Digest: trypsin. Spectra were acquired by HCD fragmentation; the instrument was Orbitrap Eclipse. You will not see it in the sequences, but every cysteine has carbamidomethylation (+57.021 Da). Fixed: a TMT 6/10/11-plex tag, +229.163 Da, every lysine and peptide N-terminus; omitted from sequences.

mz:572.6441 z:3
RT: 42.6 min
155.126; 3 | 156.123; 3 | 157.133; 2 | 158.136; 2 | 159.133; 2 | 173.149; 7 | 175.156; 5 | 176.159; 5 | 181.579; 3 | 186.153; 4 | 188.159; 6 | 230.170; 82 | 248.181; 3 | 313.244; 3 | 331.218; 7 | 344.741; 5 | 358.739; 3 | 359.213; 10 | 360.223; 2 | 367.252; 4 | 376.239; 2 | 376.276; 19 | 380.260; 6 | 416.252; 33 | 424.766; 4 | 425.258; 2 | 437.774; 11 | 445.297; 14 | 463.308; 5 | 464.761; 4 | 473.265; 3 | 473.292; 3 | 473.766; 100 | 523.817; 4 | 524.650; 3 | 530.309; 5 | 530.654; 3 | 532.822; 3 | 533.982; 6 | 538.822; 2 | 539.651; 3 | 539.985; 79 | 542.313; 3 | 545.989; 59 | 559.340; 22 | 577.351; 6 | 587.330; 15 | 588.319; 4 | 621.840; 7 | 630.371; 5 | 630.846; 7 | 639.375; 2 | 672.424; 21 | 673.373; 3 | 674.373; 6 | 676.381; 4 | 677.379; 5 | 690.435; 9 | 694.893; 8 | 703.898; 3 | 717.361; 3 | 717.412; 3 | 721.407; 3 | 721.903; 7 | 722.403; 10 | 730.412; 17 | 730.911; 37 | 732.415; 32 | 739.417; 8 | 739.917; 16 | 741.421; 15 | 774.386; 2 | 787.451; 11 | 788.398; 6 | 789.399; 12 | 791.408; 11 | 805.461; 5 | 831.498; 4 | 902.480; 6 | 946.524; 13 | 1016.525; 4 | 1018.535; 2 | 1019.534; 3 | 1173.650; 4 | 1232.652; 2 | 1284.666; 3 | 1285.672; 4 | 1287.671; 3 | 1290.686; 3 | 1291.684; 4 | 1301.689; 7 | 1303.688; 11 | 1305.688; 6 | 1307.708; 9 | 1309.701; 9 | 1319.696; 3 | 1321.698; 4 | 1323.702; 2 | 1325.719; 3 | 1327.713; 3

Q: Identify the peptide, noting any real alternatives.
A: EKDDINS(+79.97)K
Probability: 0.99
Lower-ranked matches: -

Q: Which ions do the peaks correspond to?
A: 230.17 is whole tag, 331.22 is a1, 358.74 is b2(2+), 359.21 is b1, 376.28 is y1, 416.25 is b3(2+), 445.30 is y2-98, 464.76 is b4-18(2+), 473.77 is b4(2+), 530.31 is b5(2+), 539.99 is precursor-98(3+), 559.34 is y3-98, 587.33 is b6(2+), 588.32 is internal KDD, 621.84 is b7-98(2+), 630.37 is y7-98(2+), 672.42 is y4-98, 787.45 is y5-98, 831.50 is b3, 902.48 is y6-98, 946.52 is b4, 1173.65 is b6

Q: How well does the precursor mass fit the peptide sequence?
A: The error is -0.4 ppm, given a calculated m/z of 572.6443.

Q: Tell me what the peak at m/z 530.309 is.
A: m/z 530.309 is due to b5(2+), that is, the first 5 residues (EKDDI), charge 2+.

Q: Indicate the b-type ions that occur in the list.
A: b1, b2, b3, b4, b5 and b6.

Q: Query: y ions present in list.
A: y1.